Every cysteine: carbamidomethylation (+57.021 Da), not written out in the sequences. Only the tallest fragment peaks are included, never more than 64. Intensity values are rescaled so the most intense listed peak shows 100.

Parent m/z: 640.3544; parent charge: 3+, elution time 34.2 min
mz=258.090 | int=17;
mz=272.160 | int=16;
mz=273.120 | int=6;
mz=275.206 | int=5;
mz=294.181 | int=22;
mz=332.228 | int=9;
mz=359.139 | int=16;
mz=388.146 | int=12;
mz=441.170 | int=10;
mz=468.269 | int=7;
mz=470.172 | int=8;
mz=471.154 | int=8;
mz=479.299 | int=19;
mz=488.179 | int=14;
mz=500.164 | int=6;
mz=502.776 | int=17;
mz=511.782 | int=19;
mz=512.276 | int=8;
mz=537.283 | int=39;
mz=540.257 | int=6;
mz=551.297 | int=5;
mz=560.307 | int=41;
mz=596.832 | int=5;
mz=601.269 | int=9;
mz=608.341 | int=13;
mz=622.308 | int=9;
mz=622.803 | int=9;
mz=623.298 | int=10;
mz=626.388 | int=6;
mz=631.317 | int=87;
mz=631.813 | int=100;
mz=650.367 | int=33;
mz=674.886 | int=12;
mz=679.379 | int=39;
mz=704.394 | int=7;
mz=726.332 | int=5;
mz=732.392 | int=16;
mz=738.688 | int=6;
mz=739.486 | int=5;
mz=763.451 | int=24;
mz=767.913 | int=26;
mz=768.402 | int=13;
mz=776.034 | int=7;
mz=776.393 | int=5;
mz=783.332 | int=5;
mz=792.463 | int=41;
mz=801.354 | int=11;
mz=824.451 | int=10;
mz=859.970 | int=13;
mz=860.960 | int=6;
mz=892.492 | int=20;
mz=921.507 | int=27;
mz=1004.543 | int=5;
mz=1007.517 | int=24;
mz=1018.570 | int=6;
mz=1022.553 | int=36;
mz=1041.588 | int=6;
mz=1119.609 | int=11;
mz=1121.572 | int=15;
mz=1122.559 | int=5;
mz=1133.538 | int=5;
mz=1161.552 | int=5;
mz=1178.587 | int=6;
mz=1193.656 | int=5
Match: TVALAN[Deamidated]GVFDLLHVGHVR (prob. 90%)
Mods: deamidation on N6
Chemical formula: C87H139N25O24
Precursor error: -0.6 ppm
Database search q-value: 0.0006
Protein: D-beta-D-heptose 1-phosphate adenosyltransferase (MXAN_4709, Q1D3A2)
Position in protein: 26-43
Measured neutral mass: 1918.041 Da
Annotation: y4 (468.269), y6 (704.394), y10 2+ (596.832), y13 2+ (732.392), y14 2+ (767.913), y15 2+ (824.451), y16 2+ (859.970), b3 (272.160)

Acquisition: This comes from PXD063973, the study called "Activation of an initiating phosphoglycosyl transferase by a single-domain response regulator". Species sampled: Myxococcus xanthus DK 1622. Experimental condition: strain: DK1622 background; material: cells. The digest was prepared with trypsin. The spectra come from Orbitrap Exploris 480, and fragmentation was by HCD.